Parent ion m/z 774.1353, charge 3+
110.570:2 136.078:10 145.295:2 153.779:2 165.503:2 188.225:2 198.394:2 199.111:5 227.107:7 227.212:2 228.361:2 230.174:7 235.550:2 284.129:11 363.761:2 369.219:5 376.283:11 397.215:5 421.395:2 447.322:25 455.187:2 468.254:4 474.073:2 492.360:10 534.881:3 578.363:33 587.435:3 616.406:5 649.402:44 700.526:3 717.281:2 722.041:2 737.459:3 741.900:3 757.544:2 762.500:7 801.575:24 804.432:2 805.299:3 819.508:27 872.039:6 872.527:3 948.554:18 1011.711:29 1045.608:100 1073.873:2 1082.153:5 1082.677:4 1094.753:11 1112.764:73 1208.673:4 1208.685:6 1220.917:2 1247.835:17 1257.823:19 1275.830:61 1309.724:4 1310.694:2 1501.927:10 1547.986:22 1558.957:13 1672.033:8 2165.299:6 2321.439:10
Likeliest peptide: (tmt)-K(tmt)LTPITYPQ(deam)GLAMAK(tmt)
Estimated probability: 0.99
Bond coverage: 13 of 14 | Protein match: Ras-related C3 botulinum toxin substrate 1 (Rac1, P63001) | Taxon: Mus musculus | Neutral mass: 2319.384 Da | Order taken from the database: P4-I5
Peaks accounted for: 136.078 -> imm Y | 199.111 -> TP internal | 227.107 -> PQ(deam) internal | 230.174 -> cleaved tag | 284.129 -> PQ(deam)G internal | 376.283 -> y1+ | 397.215 -> PQ(deam)GL internal | 447.322 -> y2+ | 468.254 -> PQ(deam)GLA internal | 578.363 -> y3+ | 587.435 -> b1+ | 649.402 -> y4+ | 700.526 -> b2+ | 801.575 -> b3+ | 819.508 -> y6+ | 872.039 -> b12++ | 948.554 -> y7+ | 1011.711 -> b5+ | 1045.608 -> y8+ | 1094.753 -> b6-H2O+ | 1112.764 -> b6+ | 1208.673 -> y9+ | 1247.835 -> a7+ | 1257.823 -> b7-H2O+ | 1275.830 -> b7+ | 1309.724 -> y10+ | 1501.927 -> b9+ | 1558.957 -> b10+ | 1672.033 -> b11+

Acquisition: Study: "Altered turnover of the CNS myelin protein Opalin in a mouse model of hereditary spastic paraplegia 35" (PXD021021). Sample origin: Mus musculus. Conditions of this sample: material: brain myelin; mixed conditions: wild type and FA2H knockout at 6, 13 and 17 months. The protease here was trypsin. What were the spectra measured on? LTQ Orbitrap Velos. Peaks come from MaxQuant's processed lists, in which most multiply charged fragments are given as 1+.